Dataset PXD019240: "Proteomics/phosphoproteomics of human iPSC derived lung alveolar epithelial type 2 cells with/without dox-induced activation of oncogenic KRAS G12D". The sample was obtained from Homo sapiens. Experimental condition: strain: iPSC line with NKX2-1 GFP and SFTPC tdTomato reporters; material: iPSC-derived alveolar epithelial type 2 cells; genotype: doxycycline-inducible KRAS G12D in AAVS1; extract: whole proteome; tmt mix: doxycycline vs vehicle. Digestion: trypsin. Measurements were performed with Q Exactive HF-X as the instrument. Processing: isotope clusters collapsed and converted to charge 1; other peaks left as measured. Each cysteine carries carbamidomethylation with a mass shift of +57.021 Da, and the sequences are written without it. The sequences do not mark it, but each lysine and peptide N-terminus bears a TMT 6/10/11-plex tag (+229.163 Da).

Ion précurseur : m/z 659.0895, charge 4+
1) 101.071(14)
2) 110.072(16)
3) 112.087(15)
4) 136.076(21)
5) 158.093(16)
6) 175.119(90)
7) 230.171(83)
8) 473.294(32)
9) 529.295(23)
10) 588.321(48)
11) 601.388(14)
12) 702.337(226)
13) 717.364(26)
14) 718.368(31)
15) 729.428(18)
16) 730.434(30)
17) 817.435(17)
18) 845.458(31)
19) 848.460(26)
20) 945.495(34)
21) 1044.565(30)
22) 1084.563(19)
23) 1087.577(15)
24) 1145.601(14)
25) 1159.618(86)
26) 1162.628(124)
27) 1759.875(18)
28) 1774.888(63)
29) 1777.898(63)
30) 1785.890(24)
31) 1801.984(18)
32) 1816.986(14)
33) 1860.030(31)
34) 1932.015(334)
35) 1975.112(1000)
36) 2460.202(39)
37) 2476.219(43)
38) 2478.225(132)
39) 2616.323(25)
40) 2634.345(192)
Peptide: GGQGYRPQGQKSNDPMNQGR
Confidence: probable, 90%
Bond coverage: 5 of 19; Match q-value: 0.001; From protein: Spermatogenesis-associated serine-rich protein 2 (SPATS2, Q86XZ4); Location: 450-469; Measured neutral mass: 2632.329 Da; Order not shown by the fragments: G1-G4, Y5-R6, P7-N13, P15-G19
Fragment matches: imm. Q = 101.071, imm. R-NH3 = 112.087, imm. Y = 136.076, y1-NH3 = 158.093, y1 = 175.119, tag ion = 230.171, b4 = 529.295, y6 = 702.337, b6 = 848.460, y14 = 1785.890, b13 = 1816.986, b14 = 1932.015